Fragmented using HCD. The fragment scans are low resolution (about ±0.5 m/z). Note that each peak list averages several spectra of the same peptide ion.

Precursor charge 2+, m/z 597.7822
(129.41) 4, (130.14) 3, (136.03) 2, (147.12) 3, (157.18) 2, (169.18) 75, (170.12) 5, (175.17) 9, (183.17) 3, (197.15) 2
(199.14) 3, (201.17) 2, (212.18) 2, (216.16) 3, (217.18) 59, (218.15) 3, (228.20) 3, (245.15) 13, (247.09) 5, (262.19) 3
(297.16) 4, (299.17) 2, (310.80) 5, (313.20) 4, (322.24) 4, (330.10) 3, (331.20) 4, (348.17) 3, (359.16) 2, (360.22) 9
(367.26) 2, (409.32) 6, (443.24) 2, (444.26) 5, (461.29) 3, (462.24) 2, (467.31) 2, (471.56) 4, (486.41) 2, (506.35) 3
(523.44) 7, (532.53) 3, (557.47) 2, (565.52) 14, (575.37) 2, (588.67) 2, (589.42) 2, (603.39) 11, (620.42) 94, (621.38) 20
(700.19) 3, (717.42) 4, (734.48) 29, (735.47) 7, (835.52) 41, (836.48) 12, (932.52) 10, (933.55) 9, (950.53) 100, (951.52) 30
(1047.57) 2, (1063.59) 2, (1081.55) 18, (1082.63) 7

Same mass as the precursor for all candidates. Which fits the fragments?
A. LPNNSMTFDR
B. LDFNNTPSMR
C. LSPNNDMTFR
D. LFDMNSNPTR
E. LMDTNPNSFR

E fits best. The b and y ions that match come to 2 for A, 2 for B, 4 for C, 4 for D and 15 for E.

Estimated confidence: confident
Matched peaks:
* 950.53 = y8
* 620.42 = y5
* 217.18 = a2
* 835.52 = y7
* 951.52 = y8 M+1
* 734.48 = y6
* 621.38 = y5 M+1
* 1081.55 = y9
* 245.15 = b2
* 836.48 = y7 M+1
* 603.39 = y5-NH3
* 932.52 = y8-H2O
* 360.22 = b3
* 175.17 = y1
* 523.44 = y4
* 1082.63 = y9 M+1
* 735.47 = y6 M+1
* 409.32 = y3
* 310.80 = y5++
* 717.42 = y6-NH3
* 322.24 = y2
* 461.29 = b4
* 506.35 = y4-NH3
* 575.37 = b5
* 443.24 = b4-H2O
* 157.18 = y1-H2O
* 1063.59 = y9-H2O
* 557.47 = b5-H2O